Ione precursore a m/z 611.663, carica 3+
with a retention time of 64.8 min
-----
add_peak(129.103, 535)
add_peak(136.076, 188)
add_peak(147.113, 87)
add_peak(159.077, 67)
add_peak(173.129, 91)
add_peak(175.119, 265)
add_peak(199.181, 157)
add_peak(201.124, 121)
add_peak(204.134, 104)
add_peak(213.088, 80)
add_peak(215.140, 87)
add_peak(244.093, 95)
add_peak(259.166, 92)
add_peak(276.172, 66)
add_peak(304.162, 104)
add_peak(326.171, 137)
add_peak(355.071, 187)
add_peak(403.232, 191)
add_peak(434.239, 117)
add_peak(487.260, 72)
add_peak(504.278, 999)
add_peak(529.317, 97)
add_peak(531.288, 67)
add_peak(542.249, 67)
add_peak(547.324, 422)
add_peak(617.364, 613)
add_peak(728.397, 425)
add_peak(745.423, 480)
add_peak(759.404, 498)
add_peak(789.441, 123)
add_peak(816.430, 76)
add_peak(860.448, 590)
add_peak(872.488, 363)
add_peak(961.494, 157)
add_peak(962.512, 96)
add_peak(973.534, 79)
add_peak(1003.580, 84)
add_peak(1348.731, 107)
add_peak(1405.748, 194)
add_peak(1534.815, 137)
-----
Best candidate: TGFKIPDLTDQLTVER
Est. probability: 0.99
Modifications: none | Chemical formula: C81H133N21O27 | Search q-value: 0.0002 | Taxon: Candida albicans | Precursor neutral mass: 1831.967 Da | Order taken from the database: T1-G2, F3-K4, P6-D7
Fragment matches: y4 (504.278); y5 (617.364); y7 (860.448); b7 (759.404); y6 (745.423); y6-NH3 (728.397); b5 (547.324); b8 (872.488); y1 (175.119); y3 (403.232); y8 (961.494); int. IPD (326.171); int. TV (201.124); b4 (434.239); y2 (304.162); b5-H2O (529.317); int. DQ (244.093); int. TV-CO (173.129); int. LT (215.140); int. PD (213.088); b9 (973.534); int. PDLTD (542.249); b2 (159.077); int. FK (276.172)

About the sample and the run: Sample: Candida albicans. Proteolysis was carried out with trypsin. Mass spectrometer used: Q Exactive.